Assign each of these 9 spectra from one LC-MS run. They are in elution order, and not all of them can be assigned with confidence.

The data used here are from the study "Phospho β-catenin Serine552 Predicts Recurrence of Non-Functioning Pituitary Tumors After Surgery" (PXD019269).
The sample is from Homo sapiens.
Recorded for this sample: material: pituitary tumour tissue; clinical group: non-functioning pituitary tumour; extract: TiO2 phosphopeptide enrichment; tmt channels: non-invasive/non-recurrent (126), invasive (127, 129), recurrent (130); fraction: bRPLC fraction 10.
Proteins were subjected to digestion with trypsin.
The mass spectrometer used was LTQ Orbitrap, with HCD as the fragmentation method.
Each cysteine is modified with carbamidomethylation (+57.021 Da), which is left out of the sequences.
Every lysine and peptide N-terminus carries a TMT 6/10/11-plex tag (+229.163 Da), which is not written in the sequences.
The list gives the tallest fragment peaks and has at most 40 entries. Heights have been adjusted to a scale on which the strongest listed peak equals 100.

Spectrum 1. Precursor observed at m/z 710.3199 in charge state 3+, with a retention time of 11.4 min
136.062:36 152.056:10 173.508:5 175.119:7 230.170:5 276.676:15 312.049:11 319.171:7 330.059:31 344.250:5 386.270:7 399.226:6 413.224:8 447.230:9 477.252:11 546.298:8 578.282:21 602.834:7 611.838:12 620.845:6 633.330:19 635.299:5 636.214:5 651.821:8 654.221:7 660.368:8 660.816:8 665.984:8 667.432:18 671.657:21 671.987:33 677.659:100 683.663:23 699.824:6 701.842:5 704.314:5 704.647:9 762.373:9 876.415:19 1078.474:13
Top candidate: RPS(+79.97)GSEQSDNESVQSGR, very likely, 90% or RPSGS(+79.97)EQSDNESVQSGR, long shot, 5%
The site of the modification is ambiguous.
Modified residues: phosphorylation on S3; Elemental formula: C77[13C]4H135N27[15N]O37P; Monoisotopic mass: 2127.9385 Da; Error: -0.3 ppm; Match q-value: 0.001; Protein: RNA polymerase-associated protein CTR9 homolog (CTR9, Q6PD62); Measured neutral mass: 2127.938 Da; Stretches of unproven order: P2-Q7, S8-D9, S15-G16
Ions assigned for the leading candidate: prec-98^3+ at 677.659, b9-98^2+ at 578.282, y8 at 876.415, y6 at 633.330, b3-98^2+ at 276.676, y10 at 1078.474, b7-98^2+ at 477.252, y7 at 762.373, prec-17^3+ at 704.647, y4 at 447.230, y5 at 546.298, b6-98^2+ at 413.224, y1 at 175.119, b1 at 386.270, y3 at 319.171, b11-98^2+ at 699.824, b10-98^2+ at 635.299, prec-18^3+ at 704.314, whole tag at 230.170

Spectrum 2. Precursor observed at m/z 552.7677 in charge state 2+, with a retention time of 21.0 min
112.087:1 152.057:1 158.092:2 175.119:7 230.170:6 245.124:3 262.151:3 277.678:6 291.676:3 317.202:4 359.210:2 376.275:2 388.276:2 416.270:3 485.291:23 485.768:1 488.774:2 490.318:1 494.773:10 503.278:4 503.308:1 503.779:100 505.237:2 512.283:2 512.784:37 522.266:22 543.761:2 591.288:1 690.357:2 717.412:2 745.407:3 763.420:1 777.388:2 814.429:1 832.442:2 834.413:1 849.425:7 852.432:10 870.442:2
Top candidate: SVS(+79.97)PYSR, near certain, 99%
Modified residues: phosphorylation on S3; Elemental formula: C42[13C]4H75N11[15N]O17P; Monoisotopic mass: 1103.5215 Da; Error: -0.6 ppm; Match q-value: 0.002; Protein: Cyclin-dependent kinase 12 (CDK12, Q9NYV4); Measured neutral mass: 1103.521 Da; Stretches of unproven order: P4-Y5
Ions assigned: prec-98^2+ at 503.779, b3-98 at 485.291, y4 at 522.266, y1 at 175.119, whole tag at 230.170, b1 at 317.202, y2-17 at 245.124, b5-98 at 745.407, y2 at 262.151, b2 at 416.270, y1-17 at 158.092, prec-18^2+ at 543.761, b6-98 at 832.442, a2 at 388.276, y4-17 at 505.237, y6-98 at 690.357, y5-98 at 591.288, imm(R-17) at 112.087

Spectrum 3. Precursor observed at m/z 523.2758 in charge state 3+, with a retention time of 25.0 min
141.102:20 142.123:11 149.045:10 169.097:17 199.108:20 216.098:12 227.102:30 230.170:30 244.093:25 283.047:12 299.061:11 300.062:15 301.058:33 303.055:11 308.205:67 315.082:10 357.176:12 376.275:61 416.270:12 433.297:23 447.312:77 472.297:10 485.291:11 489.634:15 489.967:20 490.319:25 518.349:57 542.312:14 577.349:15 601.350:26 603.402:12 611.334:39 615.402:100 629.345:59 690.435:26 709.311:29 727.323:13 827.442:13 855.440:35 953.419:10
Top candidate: SVS(+79.97)GSPEPAAK, very likely, 90% or SVSGS(+79.97)PEPAAK, long shot, 10%
The site of the modification is ambiguous.
Modified residues: phosphorylation on S3; Elemental formula: C59[13C]8H113N14[15N]2O24P; Monoisotopic mass: 1566.8060 Da; Error: -0.3 ppm; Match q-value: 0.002; Protein: Serine/arginine repetitive matrix protein 1 (SRRM1, Q8IYB3); Measured neutral mass: 1566.806 Da; Stretches of unproven order: S1-V2, S3-S5, P6-E7
Ions assigned for the leading candidate: y4 at 615.402, y2 at 447.312, y4^2+ at 308.205, y1 at 376.275, b5-98 at 629.345, y3 at 518.349, b7-98 at 855.440, whole tag at 230.170, internal PE at 227.102, b5-18 at 709.311, internal PA-28 at 141.102, internal PE-28 at 199.108, internal PA at 169.097, b4-98 at 542.312, b5 at 727.323, b2 at 416.270, b3-98 at 485.291, b7 at 953.419

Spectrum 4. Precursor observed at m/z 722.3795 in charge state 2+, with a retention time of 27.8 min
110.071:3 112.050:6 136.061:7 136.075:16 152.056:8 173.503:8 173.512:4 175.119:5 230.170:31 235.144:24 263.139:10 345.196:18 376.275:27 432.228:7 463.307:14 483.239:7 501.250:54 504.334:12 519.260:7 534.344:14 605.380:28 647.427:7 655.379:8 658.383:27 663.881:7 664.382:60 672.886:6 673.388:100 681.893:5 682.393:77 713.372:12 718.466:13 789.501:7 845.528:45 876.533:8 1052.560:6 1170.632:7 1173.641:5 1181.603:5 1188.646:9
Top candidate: DSS(+79.97)PTLASK, near certain, 98%
Modified residues: phosphorylation on S3; Elemental formula: C53[13C]8H105N12[15N]2O23P; Monoisotopic mass: 1442.7424 Da; Error: +1.4 ppm; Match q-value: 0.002; Protein: Signal-induced proliferation-associated 1-like protein 1 (SIPA1L1, O43166); Measured neutral mass: 1442.744 Da; Stretches of unproven order: P4-T5
Ions assigned: prec-98^2+ at 673.388, b3-98 at 501.250, y6 at 845.528, whole tag at 230.170, y1 at 376.275, b1 at 345.196, y3 at 534.344, y2 at 463.307, prec-18^2+ at 713.372, y4 at 647.427, b2 at 432.228

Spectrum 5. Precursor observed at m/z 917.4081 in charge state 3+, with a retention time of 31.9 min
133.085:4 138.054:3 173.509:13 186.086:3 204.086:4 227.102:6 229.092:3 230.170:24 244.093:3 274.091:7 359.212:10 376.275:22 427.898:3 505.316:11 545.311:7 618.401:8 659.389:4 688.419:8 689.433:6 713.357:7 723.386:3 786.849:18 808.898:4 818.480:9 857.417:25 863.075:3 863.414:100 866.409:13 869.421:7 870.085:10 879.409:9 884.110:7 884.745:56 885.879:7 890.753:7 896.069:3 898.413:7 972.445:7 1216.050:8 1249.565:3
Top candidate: ESVAS(+79.97)GDDRAEEDM(+15.99)DEAIEK, very likely, 95%
Modified residues: phosphorylation on S5 and oxidation on M14; Elemental formula: C102[13C]8H179N26[15N]2O49PS; Monoisotopic mass: 2749.2043 Da; Error: -0.7 ppm; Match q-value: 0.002; Protein: Microtubule-associated protein 1B (MAP1B, P46821); Measured neutral mass: 2749.202 Da; Stretches of unproven order: S2-V3, A4-D7, D8-D15
Ions assigned: prec-98^3+ at 884.745, b7-98 at 857.417, whole tag at 230.170, y1 at 376.275, b13-98^2+ at 786.849, y13-64^2+ at 866.409, y2 at 505.316, b1 at 359.212, y5 at 818.480, y3 at 618.401, b8-98 at 972.445, b3 at 545.311, y13^2+ at 898.413, y4 at 689.433, prec-64^3+ at 896.069

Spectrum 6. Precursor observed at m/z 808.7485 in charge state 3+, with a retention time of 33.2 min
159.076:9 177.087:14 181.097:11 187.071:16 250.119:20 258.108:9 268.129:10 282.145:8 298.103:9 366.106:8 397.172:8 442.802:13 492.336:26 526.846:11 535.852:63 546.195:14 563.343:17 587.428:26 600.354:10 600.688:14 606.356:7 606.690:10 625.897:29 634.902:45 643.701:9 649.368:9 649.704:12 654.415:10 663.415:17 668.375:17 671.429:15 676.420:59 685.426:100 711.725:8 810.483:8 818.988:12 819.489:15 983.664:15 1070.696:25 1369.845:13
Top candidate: KPVTVSPTTPTS(+79.97)PTEGEAS, likely, 75% or KPVTVSPTTPT(+79.97)SPTEGEAS, long shot, 10%
The site of the modification is ambiguous.
Protein: Cytoplasmic dynein 1 light intermediate chain 1 (DYNC1LI1, Q9Y6G9); Measured neutral mass: 2423.224 Da
Ions assigned for the leading candidate: b9^2+ at 685.426, b6^2+ at 535.852, b9-18^2+ at 676.420, b8^2+ at 634.902, b8-18^2+ at 625.897, b1 at 587.428, b5^2+ at 492.336, b6 at 1070.696, internal EG at 187.071, b12-98^2+ iso1 at 819.489, b5 at 983.664, y2 at 177.087, b4^2+ at 442.802, b9 at 1369.845, b12-98^2+ at 818.988, b6-18^2+ at 526.846, y2-18 at 159.076, internal GEA at 258.108, internal PTS(+79.97) at 366.106

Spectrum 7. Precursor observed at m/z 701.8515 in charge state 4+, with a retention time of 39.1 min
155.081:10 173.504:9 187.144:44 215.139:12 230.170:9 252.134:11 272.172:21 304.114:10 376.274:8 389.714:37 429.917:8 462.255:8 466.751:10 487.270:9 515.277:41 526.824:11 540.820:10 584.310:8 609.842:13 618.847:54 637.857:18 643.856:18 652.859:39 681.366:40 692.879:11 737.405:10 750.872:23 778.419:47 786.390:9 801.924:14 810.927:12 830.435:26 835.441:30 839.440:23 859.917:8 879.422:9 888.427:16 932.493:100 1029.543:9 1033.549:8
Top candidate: AADRLPNLSS(+79.97)PSAEGPPGPPSGPAPR, likely, 70% or AADRLPNLS(+79.97)SPSAEGPPGPPSGPAPR, long shot, 20%
The site of the modification is ambiguous.
Protein: Target of Myb1 membrane trafficking protein (TOM1, O60784); Measured neutral mass: 2803.377 Da
Ions assigned for the leading candidate: y10 at 932.493, b10-98^2+ at 618.847, y8 at 778.419, y11^2+ at 515.277, y7 at 681.366, y8^2+ at 389.714, y9 at 835.441, b15-98^2+ at 839.440, b12-18^2+ at 750.872, y2 at 272.172, b15^2+ at 888.427, b14-98^2+ at 810.927, internal GPP at 252.134, b8^2+ at 540.820, internal GP at 155.081, y10^2+ at 466.751, y11 at 1029.543, whole tag at 230.170, b15-18^2+ at 879.422, b3 at 487.270, b13-18^2+ at 786.390, y6 at 584.310, b14^2+ at 859.917

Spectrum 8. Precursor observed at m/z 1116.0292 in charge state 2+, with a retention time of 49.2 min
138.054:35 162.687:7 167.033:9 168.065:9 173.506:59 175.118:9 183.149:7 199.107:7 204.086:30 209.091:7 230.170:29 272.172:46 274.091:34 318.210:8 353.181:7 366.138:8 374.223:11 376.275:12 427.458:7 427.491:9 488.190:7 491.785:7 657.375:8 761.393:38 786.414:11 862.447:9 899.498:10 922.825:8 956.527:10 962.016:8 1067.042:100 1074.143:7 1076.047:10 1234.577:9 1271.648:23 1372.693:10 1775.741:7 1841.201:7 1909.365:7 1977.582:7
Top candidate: GSPVSEIGWETPPPES(+79.97)PR, near certain, 99%
Modified residues: phosphorylation on S16; Elemental formula: C93[13C]4H149N23[15N]O34P; Monoisotopic mass: 2230.0510 Da; Error: -3.2 ppm; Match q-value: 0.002; Protein: Beta-1-syntrophin (SNTB1, Q13884); Measured neutral mass: 2230.044 Da; Stretches of unproven order: G1-S2, P3-S5, W9-E10, P12-S16
Ions assigned: prec-98^2+ at 1067.042, y2 at 272.172, y7-98 at 761.393, whole tag at 230.170, b10 at 1271.648, b6 at 786.414, b2 at 374.223, b7 at 899.498, b8 at 956.527, b11 at 1372.693, y11-98 at 1234.577, y8-98 at 862.447, y1 at 175.118, b5 at 657.375, internal TP at 199.107

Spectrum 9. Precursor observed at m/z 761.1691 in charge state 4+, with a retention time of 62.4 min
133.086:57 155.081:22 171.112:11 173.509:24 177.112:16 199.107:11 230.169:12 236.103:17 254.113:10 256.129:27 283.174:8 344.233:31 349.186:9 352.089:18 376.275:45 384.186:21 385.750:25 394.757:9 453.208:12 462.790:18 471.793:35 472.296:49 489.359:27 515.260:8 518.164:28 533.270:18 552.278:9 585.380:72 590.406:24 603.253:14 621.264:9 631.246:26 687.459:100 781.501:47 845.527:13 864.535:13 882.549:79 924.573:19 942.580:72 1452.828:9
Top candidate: IEIPVTPTGQSVPSS(+79.97)PSIPGTPTLK, toss-up, 40% or IEIPVTPTGQS(+79.97)VPSSPSIPGTPTLK, long shot, 15% or IEIPVTPTGQSVPSSPS(+79.97)IPGTPTLK, long shot, 10% or IEIPVTPTGQSVPS(+79.97)SPSIPGTPTLK, long shot, 10%
The site of the modification is ambiguous.
Measured neutral mass: 3040.647 Da
Ions assigned for the leading candidate: y4 at 687.459, b6 at 882.549, y7 at 942.580, b3 at 585.380, b2 at 472.296, b5 at 781.501, y1 at 376.275, y7^2+ at 471.793, y4^2+ at 344.233, internal PTG at 256.129, y2 at 489.359, y5-18^2+ at 385.750, y3 at 590.406, internal PG at 155.081, internal PTGQ at 384.186, y7-18 at 924.573, internal PSS(+79.97) at 352.089, y7-18^2+ at 462.790, y6 at 845.527, b6-18 at 864.535, whole tag at 230.169, internal TP at 199.107, internal TP-28 at 171.112, y5^2+ at 394.757